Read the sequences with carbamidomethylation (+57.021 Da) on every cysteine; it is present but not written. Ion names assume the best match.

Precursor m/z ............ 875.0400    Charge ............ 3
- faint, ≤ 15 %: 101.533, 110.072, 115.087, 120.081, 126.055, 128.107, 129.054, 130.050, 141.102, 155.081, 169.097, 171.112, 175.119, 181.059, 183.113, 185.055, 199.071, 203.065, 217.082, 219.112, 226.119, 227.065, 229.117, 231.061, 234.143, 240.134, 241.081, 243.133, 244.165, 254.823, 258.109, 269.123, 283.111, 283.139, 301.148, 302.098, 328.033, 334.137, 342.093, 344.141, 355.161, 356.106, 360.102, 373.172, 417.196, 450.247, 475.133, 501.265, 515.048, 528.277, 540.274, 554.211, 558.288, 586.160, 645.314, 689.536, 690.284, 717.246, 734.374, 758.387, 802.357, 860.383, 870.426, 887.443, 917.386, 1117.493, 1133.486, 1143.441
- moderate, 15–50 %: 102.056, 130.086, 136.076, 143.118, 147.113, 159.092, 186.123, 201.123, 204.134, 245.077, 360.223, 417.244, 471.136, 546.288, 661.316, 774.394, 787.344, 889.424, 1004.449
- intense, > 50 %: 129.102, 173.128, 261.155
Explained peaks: {"imm(E)": 102.056, "y1-H2O": 129.102, "y1-NH3": 130.086, "int. LG-CO": 143.118, "y1": 147.113, "int. LG": 171.112, "a2": 173.128, "b2-H2O": 183.113, "y2-H2O": 186.123, "b2": 201.123, "int. DD-CO": 203.065, "y2": 204.134, "int. ED-CO": 217.082, "int. ED-H2O": 227.065, "int. DL": 229.117, "int. DD": 231.061, "b3-H2O": 240.134, "int. LE": 243.133, "int. ED": 245.077, "y3": 261.155, "int. GKD": 301.148, "int. DEG": 302.098, "int. EDD-H2O": 342.093, "int. DDL": 344.141, "int. EDD": 360.102, "y4": 360.223, "int. DGSL": 373.172, "y5": 417.244, "int. DDED": 475.133, "b5": 501.265, "y6-H2O": 528.277, "b6-H2O": 540.274, "y6": 546.288, "b6": 558.288, "b7": 645.314, "y7": 661.316, "y8": 774.394, "b9-NH3": 870.426, "b9": 887.443, "y9": 889.424, "y10": 1004.449, "b11": 1117.493, "y11": 1133.486}
Ranked matches:
  SLGKDGSLEDDEDEEDDLDEGVGGK - high
Mods: none | Chemical formula: C104H163N27O52 | Precursor error: +1.6 ppm | Source protein: General transcription factor 3C polypeptide 1 (GTF3C1, Q12789) | Protein positions: 1605-1629 | Order not shown by the fragments: S1-L2, G3-D5, L8-E9, E12-E14

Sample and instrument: The biological source of the sample is Homo sapiens. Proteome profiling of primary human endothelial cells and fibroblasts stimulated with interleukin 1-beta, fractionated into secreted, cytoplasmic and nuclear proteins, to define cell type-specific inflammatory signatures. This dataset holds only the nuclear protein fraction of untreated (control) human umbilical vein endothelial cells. Conditions of this sample: strain: primary human umbilical vein endothelial cells (HUVEC); material: cells; extract: nuclear protein fraction; treatment: untreated control; method: Q Exactive, data-dependent label-free. The peptides come from proteins digested with trypsin. Fragmentation = HCD.